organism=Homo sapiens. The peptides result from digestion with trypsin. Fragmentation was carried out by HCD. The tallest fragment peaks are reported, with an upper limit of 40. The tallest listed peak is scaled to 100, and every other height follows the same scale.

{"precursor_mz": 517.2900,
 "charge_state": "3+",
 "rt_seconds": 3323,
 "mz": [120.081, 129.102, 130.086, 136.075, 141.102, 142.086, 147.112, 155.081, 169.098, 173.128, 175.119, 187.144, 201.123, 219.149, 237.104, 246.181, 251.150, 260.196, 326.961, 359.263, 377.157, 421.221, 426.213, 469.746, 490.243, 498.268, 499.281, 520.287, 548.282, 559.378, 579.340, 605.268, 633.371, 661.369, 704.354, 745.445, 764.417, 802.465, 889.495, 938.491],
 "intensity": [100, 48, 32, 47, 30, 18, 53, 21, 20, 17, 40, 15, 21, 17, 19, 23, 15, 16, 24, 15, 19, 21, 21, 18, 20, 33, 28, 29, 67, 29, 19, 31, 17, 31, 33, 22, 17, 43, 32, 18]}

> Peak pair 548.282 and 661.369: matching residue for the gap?
The match is leucine or isoleucine (L/I): gap 113.087, residue mass 113.084.

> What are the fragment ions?
y1 +K at 147.112; y2 +V at 246.181; y3 +L at 359.263; y5 +SL at 559.378; y7 +GE at 745.445; y8 +G at 802.465; y9 +S at 889.495; b2 +AP at 169.098; b7 at 548.282; b8 +L at 661.369; y1-18 at 129.102; y1-17 at 130.086; a2 at 141.102; a7 at 520.287; a8 at 633.371

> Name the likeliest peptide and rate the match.
APPGPAGLSGGESLLVK - confident

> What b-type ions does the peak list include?
b2, b7 and b8.